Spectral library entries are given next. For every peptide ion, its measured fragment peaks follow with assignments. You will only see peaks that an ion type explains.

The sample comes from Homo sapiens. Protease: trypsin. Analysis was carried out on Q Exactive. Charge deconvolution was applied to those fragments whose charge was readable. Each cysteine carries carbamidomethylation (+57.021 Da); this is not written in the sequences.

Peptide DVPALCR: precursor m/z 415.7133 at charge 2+
#1 112.087/1 (R-NH3 immonium)
#2 141.102/14 (int(PA-CO))
#3 158.092/2 (y1-NH3)
#4 169.096/14 (int(PA))
#5 175.118/11 (y1)
#6 187.107/47 (a2)
#7 215.102/3 (b2)
#8 274.118/2 (int(LC))
#9 282.180/2 (int(PAL))
#10 318.122/5 (y2-NH3)
#11 335.148/5 (y2)
#12 431.206/2 (y3-NH3)
#13 448.232/26 (y3)
#14 502.242/1 (y4-NH3)
#15 519.268/49 (y4)
#16 599.296/4 (y5-NH3)
#17 616.321/100 (y5)
Chance of being right: 0.99

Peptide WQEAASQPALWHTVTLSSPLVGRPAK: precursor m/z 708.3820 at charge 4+
#1 101.071/20 (Q immonium)
#2 102.055/5 (E immonium)
#3 110.071/45 (H immonium)
#4 129.102/30 (y1-H2O)
#5 130.086/6 (y1-NH3)
#6 147.112/13 (y1)
#7 159.091/100 (W immonium)
#8 169.097/12 (int(PA))
#9 173.092/6 (int(EA-CO))
#10 183.149/18 (int(PL-CO))
#11 198.087/6 (int(SQ-H2O))
#12 201.087/5 (int(EA))
#13 211.144/11 (int(PL))
#14 216.098/15 (int(SQ))
#15 226.118/5 (int(QP))
#16 282.181/11 (int(PAL))
#17 298.118/28 (b2-NH3)
#18 315.143/18 (b2)
#19 315.201/9 (y3)
#20 444.185/8 (b3)
#21 506.309/5 (y10²⁺)
#22 528.324/33 (y5)
#23 627.393/60 (y6)
#24 740.477/33 (y7)
#25 837.527/88 (y8)
#26 924.555/12 (y9)
#27 1011.585/27 (y10)
#28 1015.586/29 (y19²⁺)
#29 1124.675/5 (y11)
#30 1225.709/18 (y12)
#31 1324.777/11 (y13)
#32 1562.887/10 (y15)
Chance of being right: 0.99

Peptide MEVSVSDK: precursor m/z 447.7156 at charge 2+
#1 102.055/6 (E immonium)
#2 104.053/100 (M immonium)
#3 129.102/30 (y1-H2O)
#4 130.086/13 (y1-NH3)
#5 147.113/30 (y1)
#6 159.112/12 (int(VS-CO))
#7 169.097/4 (int(VS-H2O))
#8 187.107/19 (int(VS))
#9 201.124/7 (int(EV-CO))
#10 211.106/3 (int(EV-H2O))
#11 229.117/4 (int(EV))
#12 233.095/77 (a2)
#13 244.127/1 (y2-H2O)
#14 261.090/61 (b2)
#15 262.139/26 (y2)
#16 274.139/4 (int(SVS))
#17 298.139/7 (int(EVS-H2O))
#18 316.150/4 (int(EVS))
#19 331.161/7 (y3-H2O)
#20 349.171/72 (y3)
#21 389.166/4 (int(SVSD))
#22 429.179/2 (b4-H2O)
#23 517.261/5 (y5-H2O)
#24 535.271/67 (y5)
#25 616.327/4 (y6-H2O)
#26 634.339/80 (y6)
#27 745.370/17 (y7-H2O)
#28 763.382/47 (y7)
Chance of being right: 0.99